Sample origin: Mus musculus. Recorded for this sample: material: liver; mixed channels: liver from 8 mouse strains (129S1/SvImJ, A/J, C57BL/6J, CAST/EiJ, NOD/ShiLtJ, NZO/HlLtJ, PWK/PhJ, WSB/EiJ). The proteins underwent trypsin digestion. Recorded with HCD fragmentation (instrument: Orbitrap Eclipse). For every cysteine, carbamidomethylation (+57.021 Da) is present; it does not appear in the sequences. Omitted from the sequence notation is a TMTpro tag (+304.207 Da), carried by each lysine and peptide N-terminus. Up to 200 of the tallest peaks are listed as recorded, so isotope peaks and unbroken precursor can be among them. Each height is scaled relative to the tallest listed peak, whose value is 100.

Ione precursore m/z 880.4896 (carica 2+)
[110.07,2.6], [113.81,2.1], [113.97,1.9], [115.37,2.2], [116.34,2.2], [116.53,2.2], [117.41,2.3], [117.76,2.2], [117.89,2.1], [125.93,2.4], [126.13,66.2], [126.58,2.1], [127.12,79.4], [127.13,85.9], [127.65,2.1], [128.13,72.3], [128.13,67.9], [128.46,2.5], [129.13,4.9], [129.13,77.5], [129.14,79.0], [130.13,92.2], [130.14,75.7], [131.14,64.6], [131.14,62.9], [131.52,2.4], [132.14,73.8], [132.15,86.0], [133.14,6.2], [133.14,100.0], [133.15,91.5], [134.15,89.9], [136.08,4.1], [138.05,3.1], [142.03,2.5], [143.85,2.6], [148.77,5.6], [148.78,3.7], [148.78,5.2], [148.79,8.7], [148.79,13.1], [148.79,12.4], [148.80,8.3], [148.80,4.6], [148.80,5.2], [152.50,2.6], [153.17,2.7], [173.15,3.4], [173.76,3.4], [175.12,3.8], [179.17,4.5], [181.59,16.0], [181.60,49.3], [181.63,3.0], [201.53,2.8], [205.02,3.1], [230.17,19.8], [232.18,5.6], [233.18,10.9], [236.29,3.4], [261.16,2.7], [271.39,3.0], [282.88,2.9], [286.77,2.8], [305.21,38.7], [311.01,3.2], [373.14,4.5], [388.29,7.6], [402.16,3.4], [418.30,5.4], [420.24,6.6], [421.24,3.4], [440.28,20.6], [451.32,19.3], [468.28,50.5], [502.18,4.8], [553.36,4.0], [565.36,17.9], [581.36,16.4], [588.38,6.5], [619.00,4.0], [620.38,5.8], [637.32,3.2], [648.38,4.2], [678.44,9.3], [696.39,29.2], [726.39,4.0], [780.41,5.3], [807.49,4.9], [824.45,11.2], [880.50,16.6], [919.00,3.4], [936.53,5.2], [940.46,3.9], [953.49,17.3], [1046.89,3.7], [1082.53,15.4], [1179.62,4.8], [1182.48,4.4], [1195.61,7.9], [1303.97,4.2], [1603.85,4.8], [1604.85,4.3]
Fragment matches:
* 451.32 = y1
* 565.36 = y2
* 678.44 = y3
* 807.49 = y4
* 936.53 = y5
* 1179.62 = y7
* 468.28 = b1
* 581.36 = b2
* 696.39 = b3
* 824.45 = b4
* 953.49 = b5
* 1082.53 = b6
* 1195.61 = b7
* 440.28 = a1
* 553.36 = a2
* 373.14 = int DQE
* 502.18 = int DQEE
* 136.08 = immonium Y
* 305.21 = intact tag
* 126.13 = reporter ion
* 127.12 = reporter ion
* 127.13 = reporter ion
* 128.13 = reporter ion
* 128.13 = reporter ion
* 129.13 = reporter ion
* 129.13 = reporter ion
* 129.14 = reporter ion
* 130.13 = reporter ion
* 130.14 = reporter ion
* 131.14 = reporter ion
* 131.14 = reporter ion
* 132.14 = reporter ion
* 132.15 = reporter ion
* 133.14 = reporter ion
* 133.14 = reporter ion
* 133.15 = reporter ion
* 134.15 = reporter ion
Peptide: YIDQEELNK, near certain
PTMs: only the fixed ones
Molecular formula: C66[13C]14H128N14[15N]4O25
Intensity explained: 81%
Stretches of unproven order: none